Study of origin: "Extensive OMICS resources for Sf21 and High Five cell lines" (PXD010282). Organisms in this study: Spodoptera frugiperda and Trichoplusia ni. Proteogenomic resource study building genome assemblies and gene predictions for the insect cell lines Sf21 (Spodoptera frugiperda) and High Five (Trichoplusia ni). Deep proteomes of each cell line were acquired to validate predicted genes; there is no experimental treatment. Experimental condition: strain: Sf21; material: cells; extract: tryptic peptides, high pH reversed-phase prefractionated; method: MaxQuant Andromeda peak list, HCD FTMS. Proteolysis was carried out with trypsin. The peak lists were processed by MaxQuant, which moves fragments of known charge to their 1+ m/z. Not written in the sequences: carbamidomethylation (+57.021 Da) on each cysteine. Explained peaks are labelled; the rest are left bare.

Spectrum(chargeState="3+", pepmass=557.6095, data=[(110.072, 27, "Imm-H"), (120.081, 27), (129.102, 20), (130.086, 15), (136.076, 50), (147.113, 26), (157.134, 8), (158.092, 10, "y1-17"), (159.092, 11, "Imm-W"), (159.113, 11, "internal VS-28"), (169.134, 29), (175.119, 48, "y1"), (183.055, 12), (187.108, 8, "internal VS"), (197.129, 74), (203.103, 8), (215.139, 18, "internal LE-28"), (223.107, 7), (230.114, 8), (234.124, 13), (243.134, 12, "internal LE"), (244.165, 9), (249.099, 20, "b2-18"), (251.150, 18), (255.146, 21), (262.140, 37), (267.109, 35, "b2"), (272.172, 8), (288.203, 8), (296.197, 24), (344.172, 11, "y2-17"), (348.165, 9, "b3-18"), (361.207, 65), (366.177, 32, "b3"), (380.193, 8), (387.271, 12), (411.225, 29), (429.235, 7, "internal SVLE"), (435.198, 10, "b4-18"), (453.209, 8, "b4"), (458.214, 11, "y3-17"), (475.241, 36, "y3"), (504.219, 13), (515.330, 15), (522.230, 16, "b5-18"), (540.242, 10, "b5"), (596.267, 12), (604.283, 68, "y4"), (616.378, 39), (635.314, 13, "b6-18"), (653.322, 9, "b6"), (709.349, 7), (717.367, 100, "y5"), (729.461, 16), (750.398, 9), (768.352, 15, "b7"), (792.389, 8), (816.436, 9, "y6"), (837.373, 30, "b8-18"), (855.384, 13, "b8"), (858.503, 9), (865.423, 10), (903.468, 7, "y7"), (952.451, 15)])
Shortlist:
* EHVSSLDSVLENWR | almost certain
Error: +0.4 ppm
Protein match: m7GpppN-mRNA hydrolase (LOC118274301, A0A2H1VJX0)
Neutral mass: 1669.807 Da